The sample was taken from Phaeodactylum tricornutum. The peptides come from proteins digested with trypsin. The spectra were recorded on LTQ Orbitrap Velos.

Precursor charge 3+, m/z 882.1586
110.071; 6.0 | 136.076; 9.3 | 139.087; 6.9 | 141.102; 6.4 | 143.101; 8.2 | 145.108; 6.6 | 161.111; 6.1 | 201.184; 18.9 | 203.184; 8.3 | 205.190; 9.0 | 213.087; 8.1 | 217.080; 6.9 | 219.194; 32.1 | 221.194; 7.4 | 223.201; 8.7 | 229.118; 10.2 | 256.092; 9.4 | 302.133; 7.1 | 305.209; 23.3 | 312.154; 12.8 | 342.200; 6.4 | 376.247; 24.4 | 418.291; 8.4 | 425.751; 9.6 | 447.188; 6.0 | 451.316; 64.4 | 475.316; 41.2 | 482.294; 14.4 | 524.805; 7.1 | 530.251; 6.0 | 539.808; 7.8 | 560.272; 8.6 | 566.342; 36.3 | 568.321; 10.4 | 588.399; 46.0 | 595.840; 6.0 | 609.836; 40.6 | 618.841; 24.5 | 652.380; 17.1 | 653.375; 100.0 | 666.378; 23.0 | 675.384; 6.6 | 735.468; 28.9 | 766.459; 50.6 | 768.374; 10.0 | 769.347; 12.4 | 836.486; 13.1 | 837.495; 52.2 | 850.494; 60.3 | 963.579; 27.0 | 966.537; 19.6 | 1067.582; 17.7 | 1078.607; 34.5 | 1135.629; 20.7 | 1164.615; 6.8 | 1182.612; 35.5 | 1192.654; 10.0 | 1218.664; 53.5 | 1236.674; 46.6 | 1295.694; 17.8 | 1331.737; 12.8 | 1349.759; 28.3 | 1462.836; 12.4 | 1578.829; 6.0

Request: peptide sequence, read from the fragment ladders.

The neutral mass is 2643.454 Da for the 3+ precursor at m/z 882.1586.

Beginning at water plus a proton (19.018), read the y ions from the C-terminus:
y1 451.316: +432.298 = K(+304.21)
y2 566.342: +115.026 = D
y3 653.375: +87.033 = S
y4 766.459: +113.084 = L/I
y5 837.495: +71.036 = A
y6 966.537: +129.042 = E
y7 1067.582: +101.045 = T
y8 1182.612: +115.030 = D
y9 1295.694: +113.082 = L/I
Mass difference, last y ion to MH+: 1348.77 = a gap (residues unknown)

b ladder (N-terminus first), start = proton (1.007):
b1 376.247: +375.240 = A with the terminal +304.21
b2 475.316: +99.069 = V
b3 588.399: +113.083 = L/I
b4 735.468: +147.069 = F
b5 850.494: +115.026 = D
b6 963.579: +113.085 = L/I
b7 1078.607: +115.028 = D
b8 1135.629: +57.022 = G
b9 1236.674: +101.045 = T
b10 1349.759: +113.085 = L/I
b11 1462.836: +113.077 = L/I

Calculated mass 2643.447 Da; matched peptide [iTRAQ8plex]-AVLFDLDGTLLDTEALSDK[iTRAQ8plex]. Caveat: nothing in these steps tells L from I.

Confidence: 99%
Marked peaks: 451.32 (y1), 566.34 (y2), 653.38 (y3), 766.46 (y4), 837.50 (y5), 966.54 (y6), 1067.58 (y7), 1182.61 (y8), 1295.69 (y9), 376.25 (b1), 475.32 (b2), 588.40 (b3), 735.47 (b4), 850.49 (b5), 963.58 (b6), 1078.61 (b7), 1135.63 (b8), 1236.67 (b9), 1349.76 (b10), 1462.84 (b11), 1218.66 (b9-18), 1331.74 (b10-18), 217.08 (int. DT), 229.12 (int. DL), 302.13 (int. TEA), 342.20 (int. LLD), 305.21 (cleaved tag)